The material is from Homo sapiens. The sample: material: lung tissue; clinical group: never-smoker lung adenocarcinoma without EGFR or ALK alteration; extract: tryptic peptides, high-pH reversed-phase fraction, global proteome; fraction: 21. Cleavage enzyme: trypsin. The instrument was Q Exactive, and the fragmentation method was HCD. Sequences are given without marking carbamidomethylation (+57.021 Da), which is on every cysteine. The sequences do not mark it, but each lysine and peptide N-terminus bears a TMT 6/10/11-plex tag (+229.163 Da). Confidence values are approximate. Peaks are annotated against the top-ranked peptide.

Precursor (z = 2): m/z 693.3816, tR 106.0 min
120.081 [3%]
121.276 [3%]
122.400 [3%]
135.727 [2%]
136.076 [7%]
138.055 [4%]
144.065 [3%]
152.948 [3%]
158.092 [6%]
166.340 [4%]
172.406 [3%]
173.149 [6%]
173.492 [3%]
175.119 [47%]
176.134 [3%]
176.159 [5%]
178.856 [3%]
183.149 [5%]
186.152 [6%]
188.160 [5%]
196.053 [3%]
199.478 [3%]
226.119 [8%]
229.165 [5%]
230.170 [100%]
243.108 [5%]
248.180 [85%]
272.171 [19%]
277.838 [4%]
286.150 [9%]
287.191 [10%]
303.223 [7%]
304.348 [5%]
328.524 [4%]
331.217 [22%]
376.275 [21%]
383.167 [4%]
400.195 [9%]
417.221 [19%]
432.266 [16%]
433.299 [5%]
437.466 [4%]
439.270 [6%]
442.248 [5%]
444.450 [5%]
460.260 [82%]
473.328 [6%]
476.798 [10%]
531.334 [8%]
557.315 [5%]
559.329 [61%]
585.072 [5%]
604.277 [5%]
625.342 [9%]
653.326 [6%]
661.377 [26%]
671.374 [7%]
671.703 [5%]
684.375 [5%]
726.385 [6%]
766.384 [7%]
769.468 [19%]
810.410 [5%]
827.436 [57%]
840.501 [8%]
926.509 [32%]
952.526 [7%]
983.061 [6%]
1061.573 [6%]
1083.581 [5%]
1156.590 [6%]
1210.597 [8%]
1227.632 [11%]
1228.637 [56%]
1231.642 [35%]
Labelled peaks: 175.119: y1, 417.221: y3, 827.436: y7, 926.509: y8, 331.217: b1, 460.260: b2, 559.329: b3, 769.468: b5, 840.501: b6, 1083.581: b8, 158.092: y1-NH3, 286.150: y2-NH3, 400.195: y3-NH3, 810.410: y7-NH3, 442.248: b2-H2O, 303.223: a1, 432.266: a2, 531.334: a3, 684.375: precursor-H2O++, 243.108: int. NQ, 653.326: int. PLAENQ, 230.170: cleaved tag
Peptide matches:
- TEVPLAENQR | firm
Modified residues: only the fixed ones
Monoisotopic mass: 1384.7513 Da
Intensity explained: 52%
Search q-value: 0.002
Neutral mass: 1384.749 Da